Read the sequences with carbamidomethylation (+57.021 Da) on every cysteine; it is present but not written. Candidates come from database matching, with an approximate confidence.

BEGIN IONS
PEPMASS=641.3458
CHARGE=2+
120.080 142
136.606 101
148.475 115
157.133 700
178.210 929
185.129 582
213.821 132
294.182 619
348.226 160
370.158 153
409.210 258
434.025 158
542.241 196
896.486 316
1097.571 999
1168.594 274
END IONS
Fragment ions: 294.182 is y2, 409.210 is y3, 896.486 is y7, 1097.571 is y9, 1168.594 is y10, 185.129 is b2, 157.133 is a2, 120.080 is immonium F
Peptide matches:
1. IASNFQVLDFK (near certain)
Mods: none | Elemental formula: C60H92N14O17 | Theoretical neutral mass: 1280.6765 Da | Share of listed intensity explained: 67% | Bond coverage: 5 of 10 | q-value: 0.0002 | Measured neutral mass: 1280.677 Da

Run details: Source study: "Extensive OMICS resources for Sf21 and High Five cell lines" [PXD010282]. Organisms in this study: Spodoptera frugiperda and Trichoplusia ni. The sample: strain: High Five; material: cells; extract: tryptic peptides, high pH reversed-phase prefractionated; method: MaxQuant Andromeda peak list, HCD FTMS. Protease: trypsin. Note that fragments of known charge are reported as if singly charged.